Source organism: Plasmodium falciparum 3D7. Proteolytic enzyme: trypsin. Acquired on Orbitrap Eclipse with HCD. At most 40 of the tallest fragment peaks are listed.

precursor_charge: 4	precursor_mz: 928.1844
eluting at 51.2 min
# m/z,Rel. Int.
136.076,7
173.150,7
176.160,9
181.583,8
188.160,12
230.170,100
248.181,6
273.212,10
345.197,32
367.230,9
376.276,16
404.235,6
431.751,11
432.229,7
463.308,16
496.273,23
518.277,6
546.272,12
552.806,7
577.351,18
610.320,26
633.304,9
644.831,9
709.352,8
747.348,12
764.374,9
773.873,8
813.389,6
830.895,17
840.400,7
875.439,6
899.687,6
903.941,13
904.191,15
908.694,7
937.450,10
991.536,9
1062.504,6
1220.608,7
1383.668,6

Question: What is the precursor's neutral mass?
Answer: Evaluating 4 × (m/z − 1.00728) gives 3708.708 Da.

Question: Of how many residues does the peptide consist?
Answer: 25 residues long.

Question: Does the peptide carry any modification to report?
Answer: Yes, it has a TMT 6/10/11-plex tag on the N-terminus, a TMT 6/10/11-plex tag on K6, phosphorylation on S8 and a TMT 6/10/11-plex tag on K25.

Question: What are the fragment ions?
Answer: {"imm. Y": 136.076, "cleaved tag": 230.170, "b1": 345.197, "y4 2+": 367.230, "y1": 376.276, "a2": 404.235, "y5 2+": 431.751, "b2": 432.229, "y2": 463.308, "y6 2+": 496.273, "a3": 518.277, "b3": 546.272, "b6 2+": 552.806, "y3": 577.351, "b7 2+": 610.320, "b4": 633.304, "b8-H3PO4 2+": 644.831, "b9-H3PO4 2+": 709.352, "b5": 747.348, "b10-H3PO4 2+": 773.873, "y11 2+": 813.389, "b11-H3PO4 2+": 830.895, "b13-H3PO4 2+": 937.450, "y6": 991.536, "y8": 1220.608, "y9": 1383.668}

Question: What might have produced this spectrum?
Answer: {"[TMT6plex]-DSNSNK[TMT6plex]DS[Phospho]EENVNLNQYNDEERNSK[TMT6plex]": "firm"}

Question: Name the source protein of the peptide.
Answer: Kelch domain-containing protein, putative (PF3D7_1468100, Q8IKF6), residues 1894 to 1918.

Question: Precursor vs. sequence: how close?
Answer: The deviation from the calculated m/z of 928.1850 is -0.7 ppm.

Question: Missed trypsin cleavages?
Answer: Yes: after K6 and R22 (2 in all).